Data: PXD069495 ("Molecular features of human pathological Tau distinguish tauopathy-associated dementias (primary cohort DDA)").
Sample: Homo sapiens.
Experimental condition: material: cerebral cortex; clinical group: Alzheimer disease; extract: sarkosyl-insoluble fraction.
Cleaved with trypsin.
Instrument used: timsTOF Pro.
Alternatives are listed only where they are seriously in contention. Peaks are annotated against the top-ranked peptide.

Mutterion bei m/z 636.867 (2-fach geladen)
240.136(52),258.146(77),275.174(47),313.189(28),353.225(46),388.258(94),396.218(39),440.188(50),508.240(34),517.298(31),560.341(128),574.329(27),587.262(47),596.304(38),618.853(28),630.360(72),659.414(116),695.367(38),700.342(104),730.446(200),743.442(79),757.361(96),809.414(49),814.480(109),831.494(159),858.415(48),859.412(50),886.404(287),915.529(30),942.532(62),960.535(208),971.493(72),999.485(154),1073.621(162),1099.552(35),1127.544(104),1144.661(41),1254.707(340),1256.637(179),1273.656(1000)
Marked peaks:
* 313.19 = b3
* 560.34 = y5
* 596.30 = b6-H2O
* 659.41 = y6
* 695.37 = b7-H2O
* 730.45 = y7
* 809.41 = b8-H2O
* 831.49 = y8
* 942.53 = y9-H2O
* 960.54 = y9
* 1073.62 = y10
* 1144.66 = y11
Peptide call: QALETAVNLSVK
Chance of being right: 99%
PTMs: none | Formula: C55H97N15O19 | Bond coverage: 7 of 11 | From protein: Telomerase protein component 1 (TEP1, Q99973) | Residues: 657-668 | Measured neutral mass: 1271.719 Da | Order not fixed by the main ion series: N8-K12
Probable second peptide in the scan: ETETALAALEAR/2 at m/z 637.84, with y6 630.36, y7 743.44, y8 814.48, y9 915.53